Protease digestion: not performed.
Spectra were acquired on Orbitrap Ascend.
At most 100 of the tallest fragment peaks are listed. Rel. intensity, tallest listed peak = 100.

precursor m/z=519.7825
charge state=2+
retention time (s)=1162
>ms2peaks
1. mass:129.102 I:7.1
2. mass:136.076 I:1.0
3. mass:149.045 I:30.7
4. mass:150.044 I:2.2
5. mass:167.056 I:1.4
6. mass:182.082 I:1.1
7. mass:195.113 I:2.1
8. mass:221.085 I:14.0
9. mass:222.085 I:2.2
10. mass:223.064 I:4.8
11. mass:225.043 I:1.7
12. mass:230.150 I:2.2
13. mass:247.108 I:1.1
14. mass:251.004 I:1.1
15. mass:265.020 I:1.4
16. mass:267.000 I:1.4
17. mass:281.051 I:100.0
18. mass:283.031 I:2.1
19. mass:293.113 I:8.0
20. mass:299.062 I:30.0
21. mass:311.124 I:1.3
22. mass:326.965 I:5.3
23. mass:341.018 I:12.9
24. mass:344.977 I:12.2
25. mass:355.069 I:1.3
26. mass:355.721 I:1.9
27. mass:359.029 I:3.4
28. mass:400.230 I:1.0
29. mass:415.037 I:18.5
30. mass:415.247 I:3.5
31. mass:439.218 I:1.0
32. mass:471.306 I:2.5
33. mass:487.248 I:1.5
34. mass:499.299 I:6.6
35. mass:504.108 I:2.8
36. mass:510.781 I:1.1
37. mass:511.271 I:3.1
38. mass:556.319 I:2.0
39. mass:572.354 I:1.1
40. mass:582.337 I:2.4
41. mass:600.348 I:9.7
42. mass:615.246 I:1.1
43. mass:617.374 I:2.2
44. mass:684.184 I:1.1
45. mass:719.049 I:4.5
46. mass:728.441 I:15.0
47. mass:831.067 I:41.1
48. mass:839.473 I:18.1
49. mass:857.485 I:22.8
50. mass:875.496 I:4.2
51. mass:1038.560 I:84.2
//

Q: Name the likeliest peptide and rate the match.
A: KTVRDKEY (0.95)

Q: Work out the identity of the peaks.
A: 182.082: y1, 311.124: y2, 439.218: y3, 230.150: b2, 600.348: b5, 728.441: b6, 857.485: b7, 293.113: y2-H2O, 582.337: b5-H2O, 355.721: b6-H2O++, 839.473: b7-H2O, 572.354: a5, 510.781: precursor-H2O++, 511.271: precursor-NH3++, 1038.560: precursor, 136.076: imm(Y)

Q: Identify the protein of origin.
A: Gamma-taxilin (TXLNG, Q9NUQ3), residues 417 to 424.

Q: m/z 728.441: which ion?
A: The identity of the m/z 728.441 peak is b6: the first 6 residues (KTVRDK), charge 1+.